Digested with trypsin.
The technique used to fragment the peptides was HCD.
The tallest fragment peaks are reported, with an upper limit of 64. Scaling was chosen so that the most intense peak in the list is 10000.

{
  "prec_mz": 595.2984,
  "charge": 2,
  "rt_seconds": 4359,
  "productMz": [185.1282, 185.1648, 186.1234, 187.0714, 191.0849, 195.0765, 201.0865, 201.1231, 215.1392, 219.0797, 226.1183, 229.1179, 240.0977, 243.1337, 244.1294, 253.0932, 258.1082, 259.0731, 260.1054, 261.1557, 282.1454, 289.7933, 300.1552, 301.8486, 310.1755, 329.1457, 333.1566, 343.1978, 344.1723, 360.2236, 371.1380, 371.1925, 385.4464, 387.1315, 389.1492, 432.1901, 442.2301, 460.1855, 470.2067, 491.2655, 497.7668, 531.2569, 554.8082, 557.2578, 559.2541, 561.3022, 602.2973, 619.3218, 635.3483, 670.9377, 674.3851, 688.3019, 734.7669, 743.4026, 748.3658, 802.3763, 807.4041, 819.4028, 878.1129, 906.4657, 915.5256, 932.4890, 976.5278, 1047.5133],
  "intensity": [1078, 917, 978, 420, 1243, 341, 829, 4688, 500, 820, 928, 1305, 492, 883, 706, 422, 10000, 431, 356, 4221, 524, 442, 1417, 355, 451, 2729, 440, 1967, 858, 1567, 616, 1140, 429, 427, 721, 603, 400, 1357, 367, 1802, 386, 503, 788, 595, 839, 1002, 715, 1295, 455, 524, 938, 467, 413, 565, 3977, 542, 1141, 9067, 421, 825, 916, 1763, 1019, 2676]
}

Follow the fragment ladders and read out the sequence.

Precursor: m/z 595.2984; charge: 2+; neutral mass: 1188.582 Da.

y-ion ladder, read starting at the C-terminus, from H2O plus a proton (19.018):
y2 261.1557: +242.1379 = possibly E + L/I, or K + N
y3 360.2236: +99.0679 = V
y4 491.2655: +131.0419 = M
y5 619.3218: +128.0563 = Q
y6 748.3658: +129.0440 = E
y7 819.4028: +71.0370 = A
y8 932.4890: +113.0862 = L/I
y9 1047.5133: +115.0243 = D
Delta mass, final y ion to intact peptide (MH+): 142.08 = perhaps A + A

Starting from a proton (1.007), the b series reads from the N-terminus:
b ion 258.1082: +257.1009 = possibly A + W, or E + Q
b ion 371.1925: +113.0843 = L/I
b ion 442.2301: +71.0376 = A

So far the sequence reads {142.08}DLAEQMV{242.1379}, with masses in place of the unread parts. L = Leu or Ile.

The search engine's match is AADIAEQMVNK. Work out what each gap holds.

142.08 = AA (calculated 142.074)
242.1379 = NK (calculated 242.138)
Its calculated mass is 1188.581 Da, and the precursor gives 1188.582.

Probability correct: 99%
Fragment assignments: 258.11 b3, 819.40 y7, 201.12 internal-DI-CO, 261.16 y2, 748.37 y6, 329.15 internal-AEQ, 1047.51 y9, 343.20 y3-NH3, 491.27 y4, 932.49 y8, 360.22 y3, 300.16 internal-ADI, 460.19 internal-AEQM, 229.12 internal-DI, 619.32 y5, 371.19 b4, 185.13 internal-IA, 201.09 internal-AE, 389.15 internal-EQM, 602.30 y5-NH3, 244.13 y2-NH3, 371.14 internal-EQM-H2O, 802.38 y7-NH3, 240.10 b3-H2O, 187.07 internal-AD, 442.23 b5, 260.11 internal-QM